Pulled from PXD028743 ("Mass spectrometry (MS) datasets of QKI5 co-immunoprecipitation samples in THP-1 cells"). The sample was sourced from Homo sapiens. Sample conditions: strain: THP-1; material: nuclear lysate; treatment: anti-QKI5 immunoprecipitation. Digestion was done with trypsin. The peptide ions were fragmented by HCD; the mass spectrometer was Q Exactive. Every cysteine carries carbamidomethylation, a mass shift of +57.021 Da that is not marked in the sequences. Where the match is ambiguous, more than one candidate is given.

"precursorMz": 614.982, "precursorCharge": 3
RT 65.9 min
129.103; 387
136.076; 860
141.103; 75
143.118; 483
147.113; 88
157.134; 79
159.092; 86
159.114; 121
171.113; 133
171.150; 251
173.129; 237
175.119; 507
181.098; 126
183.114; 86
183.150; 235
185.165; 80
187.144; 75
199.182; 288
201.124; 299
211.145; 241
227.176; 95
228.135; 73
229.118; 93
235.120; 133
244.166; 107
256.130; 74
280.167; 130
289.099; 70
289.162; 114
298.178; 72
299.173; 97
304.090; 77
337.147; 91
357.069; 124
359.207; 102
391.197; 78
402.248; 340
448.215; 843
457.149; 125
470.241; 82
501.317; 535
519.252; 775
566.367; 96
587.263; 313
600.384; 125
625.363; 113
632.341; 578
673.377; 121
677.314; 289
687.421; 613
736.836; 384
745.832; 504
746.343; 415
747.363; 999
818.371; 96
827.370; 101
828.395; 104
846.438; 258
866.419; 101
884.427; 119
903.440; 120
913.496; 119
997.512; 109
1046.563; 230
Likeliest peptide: GLQCGAPLSLVDLAGSER
Reliability: 99%
Mods: only the fixed ones
Molecular formula: C77H131N23O27S
Monoisotopic mass: 1841.9305 Da
Share of listed intensity explained: 40%
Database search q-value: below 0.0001
Order not shown by the fragments: G1-L2, C4-A6, P7-L8, S16-E17
Peak annotations: 175.119 = y1, 391.197 = y3, 448.215 = y4, 519.252 = y5, 632.341 = y6, 747.363 = y7, 846.438 = y8, 1046.563 = y10, 171.113 = b2, 299.173 = b3, 587.263 = b6, 884.427 = b9, 997.512 = b10, 828.395 = y16-NH3++, 866.419 = b9-H2O, 143.118 = a2, 280.167 = PLS-H2O internal, 289.099 = CGA internal, 298.178 = PLS internal